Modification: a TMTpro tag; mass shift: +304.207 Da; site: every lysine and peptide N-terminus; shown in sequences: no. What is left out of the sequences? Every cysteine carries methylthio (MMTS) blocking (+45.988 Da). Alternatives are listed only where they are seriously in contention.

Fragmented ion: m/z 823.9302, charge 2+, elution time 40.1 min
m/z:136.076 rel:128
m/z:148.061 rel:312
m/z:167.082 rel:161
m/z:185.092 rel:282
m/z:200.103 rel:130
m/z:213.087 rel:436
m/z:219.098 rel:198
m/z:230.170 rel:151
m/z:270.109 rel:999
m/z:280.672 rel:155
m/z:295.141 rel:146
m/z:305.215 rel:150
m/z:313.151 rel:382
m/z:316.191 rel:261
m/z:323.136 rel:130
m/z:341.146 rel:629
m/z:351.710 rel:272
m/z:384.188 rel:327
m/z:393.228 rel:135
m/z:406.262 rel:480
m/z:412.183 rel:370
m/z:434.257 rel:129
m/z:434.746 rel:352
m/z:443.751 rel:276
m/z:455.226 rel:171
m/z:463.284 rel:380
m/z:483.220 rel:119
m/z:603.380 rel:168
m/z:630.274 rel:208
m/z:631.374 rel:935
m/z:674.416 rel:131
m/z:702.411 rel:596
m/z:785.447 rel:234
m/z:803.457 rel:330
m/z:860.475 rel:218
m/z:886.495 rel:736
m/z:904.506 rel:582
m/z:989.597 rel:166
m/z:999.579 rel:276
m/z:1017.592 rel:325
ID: TGPAATTLPDGAAAE, probability 99%
PTMs: only the fixed ones
Elemental formula: C64[13C]7H116N16[15N]2O26
Explained intensity: 73%
Cleavages seen: 9 of 14
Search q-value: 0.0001
Protein's organism: Homo sapiens
Precursor neutral mass: 1645.846 Da
Peak assignments:
270.11 → internal PDG
631.37 → b4
886.50 → b7-H2O
341.15 → internal PDGA
702.41 → b5
904.51 → b7
406.26 → b1
213.09 → internal PD
463.28 → b2
412.18 → internal PDGAA
803.46 → b6
1017.59 → b8
148.06 → y1
185.09 → internal PD-CO
999.58 → b8-H2O
785.45 → b6-H2O
630.27 → y7
219.10 → y2
603.38 → a4
989.60 → a8
305.22 → intact tag
674.42 → a5
200.10 → internal GAA
483.22 → internal PDGAAA

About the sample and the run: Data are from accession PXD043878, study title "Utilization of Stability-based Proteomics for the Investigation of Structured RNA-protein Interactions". This one is from Homo sapiens. The sample: strain: LNCaP; material: nuclear lysate. Protein cleavage by trypsin. Measured on Orbitrap Exploris 480 (HCD).